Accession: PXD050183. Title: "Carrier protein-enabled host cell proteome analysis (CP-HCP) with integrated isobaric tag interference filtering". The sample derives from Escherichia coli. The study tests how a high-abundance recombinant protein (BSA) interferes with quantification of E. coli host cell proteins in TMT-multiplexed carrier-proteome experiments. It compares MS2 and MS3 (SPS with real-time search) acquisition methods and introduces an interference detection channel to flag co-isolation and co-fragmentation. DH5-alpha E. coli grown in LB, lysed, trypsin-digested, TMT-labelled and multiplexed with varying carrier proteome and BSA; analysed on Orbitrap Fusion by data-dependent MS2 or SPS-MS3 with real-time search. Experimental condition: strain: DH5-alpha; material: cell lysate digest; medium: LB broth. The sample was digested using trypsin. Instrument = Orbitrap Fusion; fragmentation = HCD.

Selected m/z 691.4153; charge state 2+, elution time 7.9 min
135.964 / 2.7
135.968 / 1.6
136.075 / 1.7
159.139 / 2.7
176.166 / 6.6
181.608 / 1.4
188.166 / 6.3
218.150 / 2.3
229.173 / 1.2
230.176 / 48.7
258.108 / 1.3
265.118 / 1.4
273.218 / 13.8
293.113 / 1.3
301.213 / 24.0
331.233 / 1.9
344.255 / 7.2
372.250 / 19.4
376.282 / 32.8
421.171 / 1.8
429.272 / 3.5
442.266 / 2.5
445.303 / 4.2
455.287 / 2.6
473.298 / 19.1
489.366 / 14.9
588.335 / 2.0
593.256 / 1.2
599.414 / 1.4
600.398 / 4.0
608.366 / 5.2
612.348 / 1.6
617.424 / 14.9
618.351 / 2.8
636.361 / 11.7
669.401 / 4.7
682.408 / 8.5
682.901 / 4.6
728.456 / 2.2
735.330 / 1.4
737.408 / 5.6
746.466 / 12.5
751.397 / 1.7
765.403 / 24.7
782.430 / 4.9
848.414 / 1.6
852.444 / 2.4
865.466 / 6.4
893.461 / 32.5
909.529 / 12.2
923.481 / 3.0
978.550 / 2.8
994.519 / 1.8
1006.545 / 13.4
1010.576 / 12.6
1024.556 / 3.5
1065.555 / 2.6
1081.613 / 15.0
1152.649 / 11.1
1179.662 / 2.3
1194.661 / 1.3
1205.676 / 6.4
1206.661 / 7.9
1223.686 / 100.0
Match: [+229.1629]-AATYEQIK[+229.1629]
Estimated probability: 99%
Formula: C57[13C]8H106N12[15N]2O18
Precursor mass error: +10.3 ppm
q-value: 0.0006
Matched peaks:
- y1, 376.282
- b6, 893.461
- b5, 765.403
- b1, 301.213
- b2, 372.250
- b3, 473.298
- y7, 1081.613
- y3, 617.424
- y2, 489.366
- a1, 273.218
- b7, 1006.545
- y6, 1010.576
- y4, 746.466
- y5, 909.529
- b4, 636.361
- precursor-H2O++, 682.408
- a2, 344.255
- a6, 865.466
- a5, 737.408
- a4, 608.366
- precursor-NH3++, 682.901
- a3, 445.303
- y3-NH3, 600.398
- b4-H2O, 618.351
- a7, 978.550
- b3-H2O, 455.287
- y4-H2O, 728.456
- Y immonium, 136.075
- int. TY, 265.118
- y3-H2O, 599.414
- int. EQ, 258.108
- int. YE, 293.113